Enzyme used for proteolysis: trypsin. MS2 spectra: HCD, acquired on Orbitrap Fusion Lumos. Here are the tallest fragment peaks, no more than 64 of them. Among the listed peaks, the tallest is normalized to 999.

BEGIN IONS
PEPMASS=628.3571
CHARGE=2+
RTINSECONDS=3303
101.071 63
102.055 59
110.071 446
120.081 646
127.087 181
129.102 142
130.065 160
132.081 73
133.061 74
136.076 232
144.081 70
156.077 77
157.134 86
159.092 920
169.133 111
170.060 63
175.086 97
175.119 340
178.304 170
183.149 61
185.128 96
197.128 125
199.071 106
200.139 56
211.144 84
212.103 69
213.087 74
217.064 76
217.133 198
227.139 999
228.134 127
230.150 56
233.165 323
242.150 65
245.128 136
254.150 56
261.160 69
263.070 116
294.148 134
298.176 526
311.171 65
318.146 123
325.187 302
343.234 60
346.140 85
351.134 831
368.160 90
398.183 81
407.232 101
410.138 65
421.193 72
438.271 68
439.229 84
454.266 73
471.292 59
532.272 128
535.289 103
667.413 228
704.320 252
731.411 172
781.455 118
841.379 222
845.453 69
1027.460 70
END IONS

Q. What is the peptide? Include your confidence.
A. [+42.0106]-ALALNPVQIM[+15.9949]K
Conf.: 99%

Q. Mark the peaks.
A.
- imm. Q, 101.071
- y1-H2O, 129.102
- b2, 227.139
- y2-CH4SO, 230.150
- y2, 294.148
- b3, 298.176
- y3-CH4SO, 343.234
- y3, 407.232
- y4-CH4SO, 471.292
- y4, 535.289
- y6-CH4SO, 667.413
- y6, 731.411
- y7-CH4SO, 781.455
- y7, 845.453

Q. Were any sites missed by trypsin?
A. None present.